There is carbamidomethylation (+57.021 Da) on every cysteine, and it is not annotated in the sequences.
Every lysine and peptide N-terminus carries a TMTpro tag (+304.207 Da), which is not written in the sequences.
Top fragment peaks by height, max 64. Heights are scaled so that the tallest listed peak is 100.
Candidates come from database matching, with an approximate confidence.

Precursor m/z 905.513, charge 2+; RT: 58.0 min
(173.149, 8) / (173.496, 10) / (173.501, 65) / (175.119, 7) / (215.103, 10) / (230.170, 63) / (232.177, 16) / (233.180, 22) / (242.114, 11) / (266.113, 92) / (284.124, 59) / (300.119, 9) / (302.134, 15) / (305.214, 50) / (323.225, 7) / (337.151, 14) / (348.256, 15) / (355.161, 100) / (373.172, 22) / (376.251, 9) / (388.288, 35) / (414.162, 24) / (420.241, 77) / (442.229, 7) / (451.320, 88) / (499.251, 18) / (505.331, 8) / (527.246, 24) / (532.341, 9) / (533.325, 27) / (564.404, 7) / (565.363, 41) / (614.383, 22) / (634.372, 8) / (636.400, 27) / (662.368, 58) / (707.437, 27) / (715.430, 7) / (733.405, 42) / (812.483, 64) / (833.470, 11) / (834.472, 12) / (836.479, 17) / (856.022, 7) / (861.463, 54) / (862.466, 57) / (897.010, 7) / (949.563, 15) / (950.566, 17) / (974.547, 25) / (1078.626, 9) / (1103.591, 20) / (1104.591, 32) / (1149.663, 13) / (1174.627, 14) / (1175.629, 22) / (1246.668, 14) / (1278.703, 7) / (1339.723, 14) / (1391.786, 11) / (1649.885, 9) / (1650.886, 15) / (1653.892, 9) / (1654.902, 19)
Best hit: DLEAQIEAANK (99%)
Modifications: only the fixed ones; Monoisotopic mass: 1809.0129 Da; Explained intensity: 42%; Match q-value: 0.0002; Observed mass: 1809.011 Da; Order not shown by the fragments: none
Annotated peaks: 451.320 [y1], 420.241 [b1], 662.368 [b3], 862.466 [b5 M+1], 861.463 [b5], 305.214 [intact tag], 733.405 [b4], 565.363 [y2], 707.437 [y4], 636.400 [y3], 533.325 [b2], 974.547 [b6], 1103.591 [b7], 836.479 [y5], 950.566 [y6 M+1], 949.563 [y6], 1174.627 [b8], 833.470 [a5], 505.331 [a2], 634.372 [a3], 442.229 [int(LEAQ)]

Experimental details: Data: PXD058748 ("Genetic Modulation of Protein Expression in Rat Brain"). The sample was sourced from Rattus norvegicus. The sample: material: whole brain. Digestion: trypsin. The instrument in this experiment was Orbitrap Fusion; ions were fragmented by HCD.